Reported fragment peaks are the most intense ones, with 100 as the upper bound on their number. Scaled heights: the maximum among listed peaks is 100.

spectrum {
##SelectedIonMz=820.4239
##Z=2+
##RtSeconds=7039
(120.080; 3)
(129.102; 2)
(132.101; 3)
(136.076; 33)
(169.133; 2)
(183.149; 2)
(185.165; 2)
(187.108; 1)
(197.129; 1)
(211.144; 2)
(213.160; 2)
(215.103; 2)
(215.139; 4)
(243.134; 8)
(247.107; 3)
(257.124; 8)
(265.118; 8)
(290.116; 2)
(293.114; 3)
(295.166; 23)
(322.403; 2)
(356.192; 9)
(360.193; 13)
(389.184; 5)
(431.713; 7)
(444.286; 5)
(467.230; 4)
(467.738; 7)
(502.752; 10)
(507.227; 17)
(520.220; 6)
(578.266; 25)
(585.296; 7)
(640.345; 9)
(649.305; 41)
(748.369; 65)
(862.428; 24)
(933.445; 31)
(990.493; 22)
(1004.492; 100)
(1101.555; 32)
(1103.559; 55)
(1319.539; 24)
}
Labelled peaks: a2 (129.102) | y1 (132.101) | imm(Y) (136.076) | PV-CO internal (169.133) | VL-CO internal (185.165) | PV internal (197.129) | VL internal (213.160) | LE-CO internal (215.139) | LE internal (243.134) | GAGA internal (257.124) | EY-CO internal (265.118) | M[Oxidation]AA internal (290.116) | EY internal (293.114) | y2 (295.166) | b5 (356.192) | PVY internal (360.193) | M[Oxidation]AAV internal (389.184) | PVYM[Oxidation] internal (507.227) | PVYM[Oxidation]A internal (578.266) | PVYM[Oxidation]AA internal (649.305) | b9 (862.428) | b10 (933.445) | b11 (1004.492) | b12 (1103.559)
Assignment: VGAGAPVYM[Oxidation]AAVLEYL [0.70] or VGAGAP[Oxidation]VYMAAVLEYL [0.20]
The site of the modification is ambiguous.

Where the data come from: Sampled organism(s): Mus musculus. The digest was prepared with trypsin. Acquisition instrument: Q Exactive.